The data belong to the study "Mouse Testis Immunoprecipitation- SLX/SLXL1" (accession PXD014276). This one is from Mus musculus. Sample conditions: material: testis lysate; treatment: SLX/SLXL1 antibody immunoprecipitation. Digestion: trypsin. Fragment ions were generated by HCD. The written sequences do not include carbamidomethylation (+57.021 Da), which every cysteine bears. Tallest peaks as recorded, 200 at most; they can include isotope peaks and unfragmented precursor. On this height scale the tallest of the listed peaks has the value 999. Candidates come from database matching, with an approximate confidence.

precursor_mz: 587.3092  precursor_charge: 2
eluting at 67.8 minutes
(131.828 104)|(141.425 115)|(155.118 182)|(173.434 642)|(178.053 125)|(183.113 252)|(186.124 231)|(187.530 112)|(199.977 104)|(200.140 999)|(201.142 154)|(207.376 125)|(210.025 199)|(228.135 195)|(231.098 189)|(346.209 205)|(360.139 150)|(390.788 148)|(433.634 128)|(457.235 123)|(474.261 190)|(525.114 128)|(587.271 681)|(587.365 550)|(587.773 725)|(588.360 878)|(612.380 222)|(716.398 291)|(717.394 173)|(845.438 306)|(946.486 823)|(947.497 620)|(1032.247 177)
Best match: NLTEELQQAK
P(correct): 0.99
Next best: none
Modifications: none
Elemental formula: C49H84N14O19
Intensity explained: 38%
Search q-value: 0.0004
From protein: Coiled-coil domain-containing protein 160 (Ccdc160, Q3UYG1)
Protein positions: 218-227
Organism: Mus musculus
Precursor neutral mass: 1172.604 Da
Peaks accounted for:
m/z 200.140: a2
m/z 201.142: a2 13C
m/z 228.135: b2
m/z 231.098: int TE
m/z 346.209: y3
m/z 360.139: int TEE
m/z 716.398: y6
m/z 845.438: y7
m/z 946.486: y8
m/z 947.497: y8 13C